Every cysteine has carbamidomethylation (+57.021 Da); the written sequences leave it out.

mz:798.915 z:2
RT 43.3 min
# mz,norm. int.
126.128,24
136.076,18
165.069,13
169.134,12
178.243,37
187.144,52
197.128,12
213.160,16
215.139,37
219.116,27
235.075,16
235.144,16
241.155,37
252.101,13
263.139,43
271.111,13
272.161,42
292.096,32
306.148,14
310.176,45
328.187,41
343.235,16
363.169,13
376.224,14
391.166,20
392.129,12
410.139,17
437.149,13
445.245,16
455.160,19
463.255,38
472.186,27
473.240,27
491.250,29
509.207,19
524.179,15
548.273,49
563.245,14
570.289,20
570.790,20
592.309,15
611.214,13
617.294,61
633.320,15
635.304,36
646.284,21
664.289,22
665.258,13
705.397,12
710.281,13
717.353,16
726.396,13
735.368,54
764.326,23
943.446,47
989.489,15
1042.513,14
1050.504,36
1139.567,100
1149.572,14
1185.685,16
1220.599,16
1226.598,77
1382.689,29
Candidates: {"TIGVSPVGCAVFAYR": "very high"}
Matched intensity: 29%
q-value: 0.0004
Measured neutral mass: 1595.815 Da
Peaks accounted for:
imm. Y	136.076
a2	187.144
b2-H2O	197.128
b2	215.139
b3	272.161
y10++	570.289
y10++ isotope	570.790
y6	726.396
y8	943.446
y9	1042.513
y10	1139.567
y11	1226.598
y13	1382.689

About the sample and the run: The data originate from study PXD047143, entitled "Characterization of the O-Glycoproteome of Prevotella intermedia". The sample derives from Prevotella intermedia ATCC 25611 = DSM 20706. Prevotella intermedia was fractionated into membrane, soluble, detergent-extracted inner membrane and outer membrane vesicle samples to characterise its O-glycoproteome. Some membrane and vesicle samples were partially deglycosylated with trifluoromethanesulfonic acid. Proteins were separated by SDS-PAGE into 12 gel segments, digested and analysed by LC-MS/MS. Conditions of this sample: strain: ATCC 25611. Enzymatic digestion was performed using trypsin. Acquired on Orbitrap Fusion Lumos with HCD.